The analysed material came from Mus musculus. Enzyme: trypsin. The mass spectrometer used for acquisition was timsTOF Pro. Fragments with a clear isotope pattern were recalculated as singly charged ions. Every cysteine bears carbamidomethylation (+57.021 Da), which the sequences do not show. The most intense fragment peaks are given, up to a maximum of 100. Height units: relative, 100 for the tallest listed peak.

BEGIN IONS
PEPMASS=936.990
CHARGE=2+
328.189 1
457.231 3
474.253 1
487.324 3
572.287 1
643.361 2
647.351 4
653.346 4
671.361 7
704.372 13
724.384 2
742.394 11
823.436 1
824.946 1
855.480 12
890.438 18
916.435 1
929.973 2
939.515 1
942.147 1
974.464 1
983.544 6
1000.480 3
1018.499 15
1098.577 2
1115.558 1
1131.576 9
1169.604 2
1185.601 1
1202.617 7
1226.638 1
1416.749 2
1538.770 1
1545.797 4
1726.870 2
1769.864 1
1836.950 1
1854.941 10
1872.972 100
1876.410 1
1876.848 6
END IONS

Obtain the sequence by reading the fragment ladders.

Precursor m/z 936.990, charge 2+, neutral mass 1871.965 Da.

y ions, from the C-terminus, starting at water plus a proton (19.018):
y? 487.324: +468.306 = an unread stretch
y? 647.351: +160.027 = C(+57.02)
y? 704.372: +57.021 = G
y? 890.438: +186.066 = maybe W, or A + D, or E + G; order not shown
y? 1018.499: +128.061 = Q
y? 1131.576: +113.077 = L/I
y? 1202.617: +71.041 = A
y? 1416.749: +214.132 = maybe L/I + T; order not shown
y? 1545.797: +129.048 = E
Beyond the last y ion, up to the whole peptide (MH+): 327.18 = an unread stretch

The b ions, taken from the N-terminus, build up from a proton (1.007):
b? 328.189: +327.182 = an unread stretch
b? 457.231: +129.042 = E
b? 671.361: +214.130 = maybe L/I + T; order not shown
b? 742.394: +71.033 = A
b? 855.480: +113.086 = L/I
b? 983.544: +128.064 = Q
b? 1098.577: +115.033 = D
b? 1169.604: +71.027 = A
b? 1226.638: +57.034 = G
b? 1726.870: +500.232 = an unread stretch
Beyond the last b ion, up to the whole peptide (MH+, less water): 128.09 = K

b 1726.870 plus y 487.324 differs from the neutral mass plus two protons by 340.21 = an unread stretch

Reading, N- to C-terminus: {327.182}E{214.130}ALQDAGC{340.21}K (unresolved stretches are given as masses). I and L are not distinguished.

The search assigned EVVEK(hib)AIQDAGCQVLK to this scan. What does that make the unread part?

327.182 Da is EVV, whose residues add up to 327.179.
214.130 Da is K(hib), whose residues add up to 214.132.
340.21 Da is QVL, whose residues add up to 340.211.
Calculated mass 1871.966 Da; observed 1871.965 Da.

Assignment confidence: fairly high
Fragment assignments: 1872.972 -> precursor | 890.438 -> y8 | 1018.499 -> y9 | 704.372 -> y6 | 855.480 -> b7 | 742.394 -> b6 | 1131.576 -> y10 | 671.361 -> b5 | 1202.617 -> y11 | 983.544 -> b8 | 1545.797 -> y13 | 647.351 -> y5 | 653.346 -> b5-H2O | 457.231 -> b4 | 487.324 -> y4 | 1000.480 -> y9-H2O | 1169.604 -> b10 | 724.384 -> b6-H2O | 1098.577 -> b9 | 1416.749 -> y12 | 643.361 -> a5 | 1726.870 -> b15 | 328.189 -> b3 | 1226.638 -> b11 | 1185.601 -> y11-NH3